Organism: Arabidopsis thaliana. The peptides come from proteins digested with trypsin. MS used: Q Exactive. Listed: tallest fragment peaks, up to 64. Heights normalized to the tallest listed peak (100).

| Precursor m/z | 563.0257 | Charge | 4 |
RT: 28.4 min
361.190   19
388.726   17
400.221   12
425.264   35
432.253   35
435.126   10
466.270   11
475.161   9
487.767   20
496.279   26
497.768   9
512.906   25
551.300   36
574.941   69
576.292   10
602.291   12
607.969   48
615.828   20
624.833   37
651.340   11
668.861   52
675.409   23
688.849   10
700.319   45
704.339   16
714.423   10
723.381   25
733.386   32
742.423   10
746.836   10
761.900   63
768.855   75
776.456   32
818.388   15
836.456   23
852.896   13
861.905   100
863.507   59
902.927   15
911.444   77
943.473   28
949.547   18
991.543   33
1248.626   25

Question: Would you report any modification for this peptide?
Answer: Yes. Reportable: trioxidation on C10.

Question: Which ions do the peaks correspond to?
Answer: 425.264 [y3 +LHR] | 675.409 [y5 +IH] | 776.456 [y6 +T] | 388.726 [y6++] | 432.253 [y7++ +S] | 991.543 [y8 +Q] | 496.279 [y8++] | 624.833 [y10++ +EQ] | 700.319 [y11++ +C[Trioxidation]] | 768.855 [y12++ +H] | 512.906 [y12+++] | 818.388 [y13++ +V] | 861.905 [y14++ +S] | 574.941 [y14+++] | 911.444 [y15++ +V] | 607.969 [y15+++] | 487.767 [y8-NH3++] | 551.300 [y9-H2O++] | 615.828 [y10-H2O++] | 852.896 [y14-H2O++] | 902.927 [y15-NH3++] | 475.161 [SVHC[Trioxidation] internal]

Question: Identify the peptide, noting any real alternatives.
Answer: AGADIVSVHC[Trioxidation]EQQSTIHLHR
Confidence in the match: very likely, 90%